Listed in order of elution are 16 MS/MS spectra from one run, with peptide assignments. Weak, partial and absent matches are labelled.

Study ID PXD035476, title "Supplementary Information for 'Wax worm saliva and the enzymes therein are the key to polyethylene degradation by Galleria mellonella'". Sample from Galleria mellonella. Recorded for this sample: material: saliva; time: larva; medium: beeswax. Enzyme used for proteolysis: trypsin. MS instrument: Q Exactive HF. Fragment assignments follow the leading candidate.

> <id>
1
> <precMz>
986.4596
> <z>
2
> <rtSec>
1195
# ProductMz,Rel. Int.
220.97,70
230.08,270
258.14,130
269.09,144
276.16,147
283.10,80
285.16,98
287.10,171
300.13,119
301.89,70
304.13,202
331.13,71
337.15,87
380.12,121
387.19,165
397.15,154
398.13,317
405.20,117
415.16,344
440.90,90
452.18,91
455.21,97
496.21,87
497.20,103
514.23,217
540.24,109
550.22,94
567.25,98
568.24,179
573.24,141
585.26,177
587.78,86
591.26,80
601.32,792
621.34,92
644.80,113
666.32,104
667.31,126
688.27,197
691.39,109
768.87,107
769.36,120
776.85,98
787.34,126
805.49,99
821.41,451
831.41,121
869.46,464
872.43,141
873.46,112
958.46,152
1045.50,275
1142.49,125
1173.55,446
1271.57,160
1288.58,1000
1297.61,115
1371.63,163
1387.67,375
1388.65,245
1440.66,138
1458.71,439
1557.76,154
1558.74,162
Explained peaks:
  276.16 y2
  405.20 y3
  601.32 y5
  821.41 y7
  958.46 y8
  1045.50 y9
  1173.55 y11
  1288.58 y12
  644.80 y12++
  1387.67 y13
  1557.76 y15
  230.08 b2
  287.10 b3
  415.16 b4
  514.23 b5
  585.26 b6
  258.14 y2-H2O
  387.19 y3-H2O
  1271.57 y12-NH3
  1440.66 y14-H2O
  269.09 b3-H2O
  397.15 b4-H2O
  398.13 b4-NH3
  496.21 b5-H2O
  497.20 b5-NH3
  567.25 b6-H2O
  568.24 b6-NH3
  666.32 b7-H2O
  667.31 b7-NH3
  285.16 GQV internal
  331.13 N(+0.98)GAS internal
  455.21 PVEE internal
First choice: NN(+0.98)GQVAVN(+0.98)GASHGYPVEEK (0.95)
Calculated monoisotopic mass: 1970.8970 Da
Precursor mass error: +3.9 ppm

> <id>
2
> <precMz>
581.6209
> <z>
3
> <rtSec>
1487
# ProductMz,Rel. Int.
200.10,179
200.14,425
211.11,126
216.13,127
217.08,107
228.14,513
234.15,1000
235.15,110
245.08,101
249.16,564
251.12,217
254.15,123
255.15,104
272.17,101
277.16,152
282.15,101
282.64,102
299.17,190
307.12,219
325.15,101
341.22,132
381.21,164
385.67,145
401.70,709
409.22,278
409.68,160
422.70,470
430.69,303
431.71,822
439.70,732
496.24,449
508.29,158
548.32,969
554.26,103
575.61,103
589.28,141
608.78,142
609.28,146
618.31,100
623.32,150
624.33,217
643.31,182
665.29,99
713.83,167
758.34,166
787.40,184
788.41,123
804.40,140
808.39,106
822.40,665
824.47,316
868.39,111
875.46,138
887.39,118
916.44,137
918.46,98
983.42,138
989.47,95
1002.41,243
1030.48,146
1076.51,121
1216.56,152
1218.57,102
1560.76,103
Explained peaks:
  234.15 y2
  496.24 y4
  624.33 y5
  787.40 y6
  916.44 y7
  1030.48 y8
  1216.56 y10
  608.78 y10++
  200.10 b2
  299.17 b3
  216.13 y2-H2O
  713.83 y12-NH3++
  282.15 b3-NH3
  409.22 b4-H2O
  508.29 b5-H2O
  623.32 b6-H2O
  808.39 b8-H2O
  575.61 parent-NH3+++
  554.26 YKFD internal
  609.28 y10++ iso1
First choice: QAVQVN(+0.98)ANEYKFDSK with an M+1 precursor (0.85) / another sequence or form (0.15)
Calculated monoisotopic mass: 1740.8319 Da

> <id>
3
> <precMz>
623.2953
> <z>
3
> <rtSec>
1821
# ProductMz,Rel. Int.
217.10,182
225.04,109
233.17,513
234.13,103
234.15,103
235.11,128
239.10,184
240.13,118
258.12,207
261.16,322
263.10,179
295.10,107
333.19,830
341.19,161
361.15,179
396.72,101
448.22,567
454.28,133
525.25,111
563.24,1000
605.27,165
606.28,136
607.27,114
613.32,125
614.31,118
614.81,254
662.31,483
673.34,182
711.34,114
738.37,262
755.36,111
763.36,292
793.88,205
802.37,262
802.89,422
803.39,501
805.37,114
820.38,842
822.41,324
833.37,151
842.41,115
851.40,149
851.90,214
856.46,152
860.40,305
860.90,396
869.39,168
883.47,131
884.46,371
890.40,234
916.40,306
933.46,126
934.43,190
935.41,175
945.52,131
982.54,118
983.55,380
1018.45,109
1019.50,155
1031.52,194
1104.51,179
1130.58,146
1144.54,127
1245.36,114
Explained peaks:
  333.19 y3
  448.22 y4
  563.24 y5
  662.31 y6
  763.36 y7
  820.38 y8
  933.46 y9
  738.37 y14++
  802.89 y15++
  860.40 y16++
  263.10 b2
  605.27 b5
  833.37 b7
  934.43 b8
  1104.51 b10
  802.37 y8-H2O
  793.88 y15-H2O++
  851.40 y16-H2O++
  851.90 y16-NH3++
  916.40 b8-H2O
  235.11 a2
  805.37 a7
  803.39 y15++ iso1
  860.90 y16++ iso1
First choice: FDEGRPMTLGTVDDTGR with an M+1 precursor (0.99)
Calculated monoisotopic mass: 1865.8578 Da
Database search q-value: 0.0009

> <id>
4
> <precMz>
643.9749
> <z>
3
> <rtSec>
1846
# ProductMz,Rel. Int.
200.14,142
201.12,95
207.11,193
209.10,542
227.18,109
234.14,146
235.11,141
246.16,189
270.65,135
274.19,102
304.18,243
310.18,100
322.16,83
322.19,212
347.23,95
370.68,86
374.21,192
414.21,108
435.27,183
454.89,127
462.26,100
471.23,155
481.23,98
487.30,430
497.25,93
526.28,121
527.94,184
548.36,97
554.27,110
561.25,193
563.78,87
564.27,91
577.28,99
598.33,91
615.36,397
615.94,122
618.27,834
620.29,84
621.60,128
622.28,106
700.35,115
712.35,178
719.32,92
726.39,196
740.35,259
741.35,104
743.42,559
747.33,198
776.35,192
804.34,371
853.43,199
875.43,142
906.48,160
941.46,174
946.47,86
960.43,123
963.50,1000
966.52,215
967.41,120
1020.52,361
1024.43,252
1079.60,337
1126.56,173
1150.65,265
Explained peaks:
  246.16 y2
  374.21 y3
  487.30 y4
  615.36 y5
  743.42 y6
  906.48 y7
  963.50 y8
  1126.56 y9
  471.23 b4
  618.27 b5
  804.34 b6
  967.41 b7
  1024.43 b8
  598.33 y5-NH3
  726.39 y6-NH3
  946.47 y8-NH3
  554.27 b5-CH4SO
  740.35 b6-CH4SO
  960.43 b8-CH4SO
  776.35 a6
First choice: (+57.02)-RGEAM(+15.99)WYGYQQLQAR (0.45) / RGE(+57.02)AM(+15.99)WYGYQQLQAR (0.25) / another sequence or form (0.30)
The site of the modification is ambiguous.

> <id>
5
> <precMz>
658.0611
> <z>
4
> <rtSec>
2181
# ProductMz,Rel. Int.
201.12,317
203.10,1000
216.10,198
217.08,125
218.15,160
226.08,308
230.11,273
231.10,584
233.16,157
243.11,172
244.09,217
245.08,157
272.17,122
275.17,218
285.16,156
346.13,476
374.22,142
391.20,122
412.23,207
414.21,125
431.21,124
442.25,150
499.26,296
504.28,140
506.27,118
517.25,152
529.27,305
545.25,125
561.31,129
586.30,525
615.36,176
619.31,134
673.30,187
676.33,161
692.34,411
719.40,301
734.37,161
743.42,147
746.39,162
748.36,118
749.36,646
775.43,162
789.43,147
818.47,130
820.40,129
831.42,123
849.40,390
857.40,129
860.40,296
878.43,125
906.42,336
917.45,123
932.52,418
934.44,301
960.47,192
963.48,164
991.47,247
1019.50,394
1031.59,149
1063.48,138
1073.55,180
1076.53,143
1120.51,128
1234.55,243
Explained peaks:
  218.15 y2
  412.23 y3
  499.26 y4
  586.30 y5
  749.36 y6
  991.47 y8
  1120.51 y9
  1234.55 y10
  231.10 b2
  346.13 b3
  734.37 b6
  849.40 b7
  1019.50 b9
  201.12 y2-NH3
  860.40 y7-NH3
  673.30 y11-NH3++
  203.10 a2
  216.10 NE-CO internal
  217.08 ED-CO internal
  226.08 NE-H2O internal
  230.11 TQ internal
  243.11 QN internal
  244.09 NE internal
  245.08 ED internal
  391.20 KFD internal
  504.28 DIKF internal
First choice: TEDIKFDIGFTQNENQYSSH(+57.02)AK (0.60) / TEDIKFDIGFTQNENQYSSHAK(+57.02) (0.10) / another sequence or form (0.30)
The site of the modification is ambiguous.

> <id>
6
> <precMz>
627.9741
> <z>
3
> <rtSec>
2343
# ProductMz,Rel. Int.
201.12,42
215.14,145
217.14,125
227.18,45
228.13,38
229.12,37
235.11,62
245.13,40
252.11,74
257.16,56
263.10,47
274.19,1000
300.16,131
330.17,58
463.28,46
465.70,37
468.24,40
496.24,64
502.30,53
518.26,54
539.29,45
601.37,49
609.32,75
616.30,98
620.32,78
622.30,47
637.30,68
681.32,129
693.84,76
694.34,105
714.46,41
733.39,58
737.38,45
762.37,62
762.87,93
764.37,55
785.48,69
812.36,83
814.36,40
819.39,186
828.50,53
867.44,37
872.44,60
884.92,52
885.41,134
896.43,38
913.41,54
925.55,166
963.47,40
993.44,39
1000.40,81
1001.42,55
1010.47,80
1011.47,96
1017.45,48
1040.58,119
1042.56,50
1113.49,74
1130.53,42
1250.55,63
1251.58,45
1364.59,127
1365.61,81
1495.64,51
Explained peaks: -
First choice: none found

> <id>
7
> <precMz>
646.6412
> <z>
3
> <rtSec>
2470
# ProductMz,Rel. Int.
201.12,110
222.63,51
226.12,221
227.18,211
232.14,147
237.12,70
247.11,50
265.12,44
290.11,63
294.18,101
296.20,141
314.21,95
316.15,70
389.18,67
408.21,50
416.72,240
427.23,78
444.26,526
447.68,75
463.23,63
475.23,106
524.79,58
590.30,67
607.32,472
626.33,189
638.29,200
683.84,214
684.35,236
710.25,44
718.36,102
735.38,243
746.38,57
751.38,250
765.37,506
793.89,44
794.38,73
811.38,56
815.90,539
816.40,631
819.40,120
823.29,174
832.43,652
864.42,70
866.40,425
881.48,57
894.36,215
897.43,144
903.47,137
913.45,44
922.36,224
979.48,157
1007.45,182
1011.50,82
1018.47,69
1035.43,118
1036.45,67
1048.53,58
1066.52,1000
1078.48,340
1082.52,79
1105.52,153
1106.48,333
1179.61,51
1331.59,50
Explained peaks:
  444.26 y4
  222.63 y4++
  607.32 y5
  735.38 y6
  832.43 y7
  416.72 y7++
  903.47 y8
  683.84 y12++
  765.37 y13++
  815.90 y14++
  897.43 y15++
  823.29 b7
  922.36 b8
  1106.48 b10
  1331.59 b12
  427.23 y4-NH3
  590.30 y5-NH3
  718.36 y6-NH3
  408.21 y7-NH3++
  290.11 b3-H2O
  894.36 a8
  1078.48 a10
  226.12 PQ internal
  237.12 YT-CO internal
  247.11 YT-H2O internal
  265.12 YT internal
  389.18 PQY internal
  684.35 y12++ iso1
  816.40 y14++ iso1
First choice: GSYTYDNVLAPQYPTAR + a sodium ion in place of a proton (+21.982 Da) (site open) (0.90)

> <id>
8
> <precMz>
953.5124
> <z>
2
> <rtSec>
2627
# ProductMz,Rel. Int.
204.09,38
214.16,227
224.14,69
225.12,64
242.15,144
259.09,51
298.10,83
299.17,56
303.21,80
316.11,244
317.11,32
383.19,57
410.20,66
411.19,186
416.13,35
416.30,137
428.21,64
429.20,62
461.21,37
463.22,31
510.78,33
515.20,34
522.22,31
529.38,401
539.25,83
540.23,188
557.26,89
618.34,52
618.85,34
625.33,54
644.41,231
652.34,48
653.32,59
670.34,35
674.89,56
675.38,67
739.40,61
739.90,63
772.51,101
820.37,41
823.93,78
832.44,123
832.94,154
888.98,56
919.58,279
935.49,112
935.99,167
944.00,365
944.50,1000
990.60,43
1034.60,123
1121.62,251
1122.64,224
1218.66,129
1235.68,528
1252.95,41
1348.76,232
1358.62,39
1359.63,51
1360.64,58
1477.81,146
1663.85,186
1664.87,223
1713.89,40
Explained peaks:
  303.21 y2
  416.30 y3
  529.38 y4
  644.41 y5
  772.51 y6
  919.58 y7
  1034.60 y8
  1121.62 y9
  1235.68 y10
  618.34 y10++
  1348.76 y11
  674.89 y11++
  1477.81 y12
  739.40 y12++
  1663.85 y14
  832.44 y14++
  888.98 y15++
  242.15 b2
  299.17 b3
  428.21 b4
  557.26 b5
  670.34 b6
  1218.66 y10-NH3
  823.93 y14-NH3++
  224.14 b2-H2O
  225.12 b2-NH3
  410.20 b4-H2O
  411.19 b4-NH3
  539.25 b5-H2O
  540.23 b5-NH3
  652.34 b6-H2O
  653.32 b6-NH3
  1358.62 b12-H2O
  1713.89 b15-NH3
  214.16 a2
  944.00 parent-H2O++
  944.50 parent-NH3++
  259.09 EE internal
  298.10 GEE-H2O internal
  316.11 GEE internal
  429.20 LGEE internal
  675.38 y11++ iso1
  739.90 y12++ iso1
  832.94 y14++ iso1
  1359.63 b12-H2O iso1
  1360.64 b12-H2O iso2
First choice: QLGEEINSDFKDILKR with an M+1 precursor (0.99)
Calculated monoisotopic mass: 1904.0003 Da
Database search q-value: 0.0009

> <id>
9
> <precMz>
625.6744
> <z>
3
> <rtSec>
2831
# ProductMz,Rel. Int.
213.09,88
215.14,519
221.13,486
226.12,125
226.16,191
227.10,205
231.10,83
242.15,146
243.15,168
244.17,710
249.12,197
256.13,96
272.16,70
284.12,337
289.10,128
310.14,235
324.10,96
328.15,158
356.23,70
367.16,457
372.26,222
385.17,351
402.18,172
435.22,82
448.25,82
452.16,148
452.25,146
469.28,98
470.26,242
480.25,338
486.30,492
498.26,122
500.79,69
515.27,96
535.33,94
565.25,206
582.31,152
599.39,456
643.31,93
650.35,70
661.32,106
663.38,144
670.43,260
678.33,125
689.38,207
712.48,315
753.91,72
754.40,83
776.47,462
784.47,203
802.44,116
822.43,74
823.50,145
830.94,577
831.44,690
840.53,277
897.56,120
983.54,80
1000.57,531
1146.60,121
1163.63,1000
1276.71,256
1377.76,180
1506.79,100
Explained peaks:
  244.17 y2
  372.26 y3
  486.30 y4
  599.39 y5
  712.48 y6
  840.53 y7
  1000.57 y8
  500.79 y8++
  1163.63 y9
  582.31 y9++
  1276.71 y10
  1377.76 y11
  689.38 y11++
  1506.79 y12
  753.91 y12++
  802.44 y13++
  830.94 y14++
  215.14 b2
  272.16 b3
  498.26 b5
  226.16 y2-H2O
  469.28 y4-NH3
  823.50 y7-NH3
  983.54 y8-NH3
  1146.60 y9-NH3
  822.43 y14-NH3++
  480.25 b5-H2O
  470.26 a5
  213.09 ET-H2O internal
  227.10 PE internal
  231.10 ET internal
  242.15 QL internal
  284.12 GPE internal
  289.10 C(+57.02)Q internal
  310.14 PET-H2O internal
  324.10 YC(+57.02) internal
  328.15 PET internal
  385.17 GPET internal
  402.18 C(+57.02)QL internal
  452.16 YC(+57.02)Q internal
  515.27 C(+57.02)QLI internal
  565.25 IYC(+57.02)Q internal
  754.40 y12++ iso1
  831.44 y14++ iso1
First choice: TIGPETIYC(+57.02)QLINKPK (0.99)
Calculated monoisotopic mass: 1873.9972 Da
Precursor mass error: +2.2 ppm
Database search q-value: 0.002

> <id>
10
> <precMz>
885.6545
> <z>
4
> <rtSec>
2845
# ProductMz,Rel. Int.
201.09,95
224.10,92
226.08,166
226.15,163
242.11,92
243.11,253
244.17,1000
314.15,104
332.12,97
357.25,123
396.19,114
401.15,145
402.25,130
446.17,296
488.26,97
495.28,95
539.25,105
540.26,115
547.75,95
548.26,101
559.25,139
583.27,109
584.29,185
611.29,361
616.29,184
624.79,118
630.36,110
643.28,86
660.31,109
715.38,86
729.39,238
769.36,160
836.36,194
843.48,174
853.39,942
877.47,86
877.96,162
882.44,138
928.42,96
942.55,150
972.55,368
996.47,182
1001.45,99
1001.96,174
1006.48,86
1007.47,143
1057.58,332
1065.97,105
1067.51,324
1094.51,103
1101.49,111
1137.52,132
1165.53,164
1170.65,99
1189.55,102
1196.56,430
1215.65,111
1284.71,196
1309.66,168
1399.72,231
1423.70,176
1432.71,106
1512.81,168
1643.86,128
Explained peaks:
  244.17 y2
  357.25 y3
  972.55 y8
  1215.65 y10
  1432.71 y12
  1001.45 y16++
  1065.97 y17++
  1101.49 y18++
  243.11 b2
  314.15 b3
  584.29 b5
  853.39 b8
  1007.47 b10
  1094.51 b11
  547.75 b11++
  1165.53 b12
  583.27 b12++
  769.36 b16++
  226.15 y2-H2O
  226.08 b2-NH3
  836.36 b8-NH3
  624.79 b13-H2O++
  660.31 b14-H2O++
  201.09 AE internal
  224.10 PGS-H2O internal
  242.11 PGS internal
  495.28 HMLI internal
  729.39 PHHMLI internal
  548.26 b11++ iso1
  1001.96 y16++ iso1
First choice: NQANRPGDPGSATAAEFDFC(+57.02)GC(+57.02)GWPHHMLIPK with an M+1 precursor (0.90)
Calculated monoisotopic mass: 3537.5765 Da
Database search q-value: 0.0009

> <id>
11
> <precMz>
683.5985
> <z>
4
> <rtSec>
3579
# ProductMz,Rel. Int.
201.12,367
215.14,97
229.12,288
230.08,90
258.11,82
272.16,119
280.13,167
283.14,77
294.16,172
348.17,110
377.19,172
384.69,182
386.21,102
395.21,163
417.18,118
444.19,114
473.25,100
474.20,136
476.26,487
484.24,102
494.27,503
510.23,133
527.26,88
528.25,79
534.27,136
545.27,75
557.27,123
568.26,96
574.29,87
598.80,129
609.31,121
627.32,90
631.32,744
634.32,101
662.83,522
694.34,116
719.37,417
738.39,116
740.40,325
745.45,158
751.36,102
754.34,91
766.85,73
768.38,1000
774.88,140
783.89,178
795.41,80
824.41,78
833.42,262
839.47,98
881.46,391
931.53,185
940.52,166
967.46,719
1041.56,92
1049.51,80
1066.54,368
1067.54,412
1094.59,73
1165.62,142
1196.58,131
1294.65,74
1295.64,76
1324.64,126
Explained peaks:
  386.21 y3
  473.25 y4
  574.29 y5
  631.32 y6
  768.38 y7
  384.69 y7++
  881.46 y8
  1067.54 y9
  534.27 y9++
  1196.58 y10
  598.80 y10++
  634.32 y11++
  1324.64 y12
  662.83 y12++
  719.37 y13++
  783.89 y14++
  833.42 y15++
  294.16 b2
  395.21 b3
  494.27 b4
  738.39 b6
  795.41 b7
  967.46 b9
  484.24 b9++
  1066.54 b10
  1294.65 b12
  557.27 y5-NH3
  751.36 y7-NH3
  774.88 y14-H2O++
  824.41 y15-H2O++
  377.19 b3-H2O
  476.26 b4-H2O
  201.12 TV internal
  229.12 VE internal
  230.08 GDG internal
  258.11 GAE internal
  417.18 PFGD internal
  444.19 GAEW internal
  474.20 PFGDG internal
First choice: (+57.02)-VHTVPFGDGVVELGAEWIHGTSPNR (0.40) / VH(+57.02)TVPFGDGVVELGAEWIHGTSPNR (0.30) / another sequence or form (0.30)
The site of the modification is ambiguous.

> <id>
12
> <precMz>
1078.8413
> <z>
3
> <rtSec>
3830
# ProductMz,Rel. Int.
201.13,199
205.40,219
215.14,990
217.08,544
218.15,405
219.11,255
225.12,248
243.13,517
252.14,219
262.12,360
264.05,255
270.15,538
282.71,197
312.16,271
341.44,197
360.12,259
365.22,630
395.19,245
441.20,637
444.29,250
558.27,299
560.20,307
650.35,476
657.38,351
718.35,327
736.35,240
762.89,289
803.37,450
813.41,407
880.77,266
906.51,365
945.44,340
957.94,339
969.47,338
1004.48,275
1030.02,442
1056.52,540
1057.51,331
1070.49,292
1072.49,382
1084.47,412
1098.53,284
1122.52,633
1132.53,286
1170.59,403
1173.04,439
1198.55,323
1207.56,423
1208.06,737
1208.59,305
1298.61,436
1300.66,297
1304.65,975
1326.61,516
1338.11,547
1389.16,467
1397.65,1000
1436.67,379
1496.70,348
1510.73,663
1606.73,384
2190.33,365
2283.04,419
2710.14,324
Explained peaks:
  218.15 y2
  365.22 y3
  650.35 y6
  813.41 y7
  1298.61 y11
  718.35 y12++
  1122.52 y19++
  1207.56 y21++
  1338.11 y23++
  243.13 b2
  558.27 b5
  201.13 y2-NH3
  1070.49 y18-NH3++
  1198.55 y21-H2O++
  225.12 b2-H2O
  312.16 b3-H2O
  441.20 b4-H2O
  215.14 a2
  1072.49 parent-NH3+++
  1208.06 y21++ iso1
First choice: ELSEVNFAVSDKDDFTHELNEYGIDFAK with an M+2 precursor (0.90)
Calculated monoisotopic mass: 3231.4884 Da
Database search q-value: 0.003

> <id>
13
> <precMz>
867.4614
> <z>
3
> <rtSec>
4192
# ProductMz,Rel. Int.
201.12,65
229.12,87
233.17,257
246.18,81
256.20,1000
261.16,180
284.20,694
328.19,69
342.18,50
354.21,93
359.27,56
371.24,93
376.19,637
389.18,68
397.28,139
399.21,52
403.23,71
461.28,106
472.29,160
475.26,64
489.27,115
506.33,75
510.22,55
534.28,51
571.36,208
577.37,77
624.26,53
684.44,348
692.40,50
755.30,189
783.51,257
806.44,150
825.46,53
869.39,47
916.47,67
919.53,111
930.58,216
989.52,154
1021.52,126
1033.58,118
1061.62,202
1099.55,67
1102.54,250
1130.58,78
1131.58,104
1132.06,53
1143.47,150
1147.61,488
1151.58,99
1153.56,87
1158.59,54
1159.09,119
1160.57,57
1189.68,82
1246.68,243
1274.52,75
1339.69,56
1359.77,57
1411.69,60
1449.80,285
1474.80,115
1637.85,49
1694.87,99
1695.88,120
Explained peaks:
  371.24 y3
  472.29 y4
  571.36 y5
  684.44 y6
  783.51 y7
  930.58 y8
  1061.62 y9
  1189.68 y10
  1449.80 y12
  1637.85 y14
  1694.87 y15
  916.47 y16++
  1102.54 y20++
  1159.09 y21++
  284.20 b2
  397.28 b3
  1151.58 b11
  1411.69 b13
  354.21 y3-NH3
  256.20 a2
  201.12 VT internal
  342.18 LPM internal
  389.18 PYQ internal
  399.21 LPMG internal
  510.22 PMGSH internal
  1695.88 y15 iso1
First choice: (+57.02)-LLLPMGSHGGMPYQMFVIVTPVR (0.65) / another sequence or form (0.35)

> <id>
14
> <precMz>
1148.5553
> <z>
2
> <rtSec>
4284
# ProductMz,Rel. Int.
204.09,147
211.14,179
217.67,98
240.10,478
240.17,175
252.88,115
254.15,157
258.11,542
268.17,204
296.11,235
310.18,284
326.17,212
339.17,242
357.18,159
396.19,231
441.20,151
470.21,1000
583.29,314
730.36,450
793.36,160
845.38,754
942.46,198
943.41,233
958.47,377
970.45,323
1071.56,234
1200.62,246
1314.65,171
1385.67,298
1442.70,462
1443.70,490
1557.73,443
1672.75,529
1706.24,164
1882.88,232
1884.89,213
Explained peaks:
  310.18 y2
  470.21 y3
  583.29 y4
  730.36 y5
  845.38 y6
  958.47 y7
  1071.56 y8
  1314.65 y10
  1385.67 y11
  1442.70 y12
  1557.73 y13
  1672.75 y14
  1882.88 y16
  970.45 y17++
  258.11 b2
  357.18 b3
  240.10 b2-H2O
  339.17 b3-H2O
  396.19 b4-H2O
  211.14 PI internal
  254.15 VGP internal
  268.17 GPI internal
  326.17 PIN(+0.98) internal
  1443.70 y12 iso1
First choice: EQVGPIN(+0.98)N(+0.98)GADQLIDFIC(+57.02)YK (0.75) / EQVGPINN(+0.98)GADQLIDFIC(+57.02)YK with an M+1 precursor (0.15)
The extra dalton could be deamidation or an isotope peak.

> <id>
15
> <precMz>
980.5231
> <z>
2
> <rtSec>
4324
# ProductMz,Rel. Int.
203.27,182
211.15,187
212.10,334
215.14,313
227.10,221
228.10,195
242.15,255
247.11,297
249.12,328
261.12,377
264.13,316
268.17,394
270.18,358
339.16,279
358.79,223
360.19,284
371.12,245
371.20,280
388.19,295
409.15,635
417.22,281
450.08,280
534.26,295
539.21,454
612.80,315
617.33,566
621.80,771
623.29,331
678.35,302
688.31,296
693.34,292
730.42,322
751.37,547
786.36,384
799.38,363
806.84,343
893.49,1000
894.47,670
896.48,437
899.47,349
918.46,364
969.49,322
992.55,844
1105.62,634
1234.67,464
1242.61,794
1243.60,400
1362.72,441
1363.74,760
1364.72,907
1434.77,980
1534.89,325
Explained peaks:
  417.22 y4
  617.33 y6
  730.42 y7
  893.49 y8
  992.55 y9
  1105.62 y10
  1234.67 y11
  1363.74 y12
  1434.77 y13
  215.14 a2
  268.17 PVA internal
First choice: ELSPVAEQ(+0.98)LVYLSLGNAR (0.99)
Calculated monoisotopic mass: 1959.0313 Da
Precursor mass error: +0.2 ppm
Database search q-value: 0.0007

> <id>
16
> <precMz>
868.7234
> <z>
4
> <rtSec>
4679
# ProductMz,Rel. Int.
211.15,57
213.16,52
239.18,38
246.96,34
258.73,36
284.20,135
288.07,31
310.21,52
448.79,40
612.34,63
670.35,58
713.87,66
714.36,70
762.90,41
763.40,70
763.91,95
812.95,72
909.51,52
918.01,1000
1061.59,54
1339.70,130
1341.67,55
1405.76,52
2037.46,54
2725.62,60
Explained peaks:
  713.87 y12++
  763.40 y13++
  812.95 y14++
  918.01 y16++
  213.16 b2
  762.90 b15++
  211.15 IP internal
  310.21 PLV internal
  714.36 y12++ iso1
  763.91 y13++ iso1
First choice: VLGNSLVHESVAFNGIPLVVPSVLEQYQTALR + a sodium ion in place of a proton (+21.982 Da) (site open) (0.40) / another sequence or form (0.60)